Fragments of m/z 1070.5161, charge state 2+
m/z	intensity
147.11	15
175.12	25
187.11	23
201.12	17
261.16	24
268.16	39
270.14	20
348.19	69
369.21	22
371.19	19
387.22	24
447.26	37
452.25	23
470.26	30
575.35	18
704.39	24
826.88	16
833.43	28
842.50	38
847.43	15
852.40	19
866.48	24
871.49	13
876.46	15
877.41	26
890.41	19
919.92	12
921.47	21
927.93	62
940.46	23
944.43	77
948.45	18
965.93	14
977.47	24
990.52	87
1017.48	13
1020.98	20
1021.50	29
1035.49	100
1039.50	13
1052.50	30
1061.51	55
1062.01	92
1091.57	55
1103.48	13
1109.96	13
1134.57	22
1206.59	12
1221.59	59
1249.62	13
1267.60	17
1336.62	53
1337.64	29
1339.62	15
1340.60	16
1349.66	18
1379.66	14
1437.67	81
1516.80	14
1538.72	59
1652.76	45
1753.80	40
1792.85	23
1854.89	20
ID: VSVTTNTTDSVSDEEKVSGGK
ID confidence: 99%
Calculated mass: 2139.0179 Da
Mass error: -0.1 ppm
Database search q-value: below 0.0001
Observed mass: 2139.018 Da
Order not shown by the fragments: none
Labelled peaks: y1 (147.11), b2 (187.11), int VT (201.12), y3 (261.16), b3-H2O (268.16), y4 (348.19), b4-H2O (369.21), b4 (387.22), y5 (447.26), b5-H2O (470.26), y6 (575.35), y7 (704.39), y16(2+) (826.88), y8 (833.43), y17(2+) (877.41), y18(2+) (927.93), y9 (948.45), y19(2+) (977.47), y10-H2O (1017.48), y20(2+) (1020.98), y10 (1035.49), prec-H2O(2+) (1061.51), prec-NH3(2+) (1062.01), y11 (1134.57), y12 (1221.59), y13 (1336.62), y14 (1437.67), y15 (1538.72), y16 (1652.76), y17 (1753.80), b17 (1792.85)

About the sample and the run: The study covers Homo sapiens and Mus musculus. Proteins were subjected to digestion with trypsin. MS used: Q Exactive.